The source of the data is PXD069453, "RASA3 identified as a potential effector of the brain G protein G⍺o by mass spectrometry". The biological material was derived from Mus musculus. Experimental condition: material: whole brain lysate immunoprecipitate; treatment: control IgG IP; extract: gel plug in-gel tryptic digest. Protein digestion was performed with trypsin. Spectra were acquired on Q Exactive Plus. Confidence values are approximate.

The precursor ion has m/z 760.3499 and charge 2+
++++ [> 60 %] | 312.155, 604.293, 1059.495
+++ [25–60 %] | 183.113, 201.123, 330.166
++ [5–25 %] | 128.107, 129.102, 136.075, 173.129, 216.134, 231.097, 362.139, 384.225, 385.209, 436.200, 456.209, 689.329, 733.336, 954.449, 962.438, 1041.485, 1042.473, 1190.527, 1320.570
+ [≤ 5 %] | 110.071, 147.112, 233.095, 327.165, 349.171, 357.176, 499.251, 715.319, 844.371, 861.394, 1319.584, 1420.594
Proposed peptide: VTEMPTQEPASKDS
Estimated confidence: high, 99%
Also possible: none
Elemental formula: C62H102N16O26S
Calculated monoisotopic mass: 1518.6872 Da
Precursor mass error: -1.3 ppm
Matched intensity: 87%
Cleavages seen: 9 of 13
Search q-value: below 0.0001
Protein: Cryptochrome-2 (Cry2, Q9R194)
Residues: 579-592
Protein's organism: Mus musculus
Order not shown by the fragments: V1-T2, P9-A10, K12-S14
Interpreted peaks: 173.129 -> a2, 183.113 -> b2-18, 201.123 -> b2, 216.134 -> int. SK, 231.097 -> int. TE, 312.155 -> b3-18, 327.165 -> int. PTQ, 330.166 -> b3, 349.171 -> y3, 362.139 -> int. TEM, 384.225 -> int. PASK, 436.200 -> y4, 456.209 -> int. PTQE, 499.251 -> int. PASKD, 604.293 -> y6, 715.319 -> y7-18, 733.336 -> y7, 844.371 -> y8-17, 861.394 -> y8, 962.438 -> y9, 1041.485 -> y10-18, 1042.473 -> y10-17, 1059.495 -> y10, 1190.527 -> y11, 1319.584 -> y12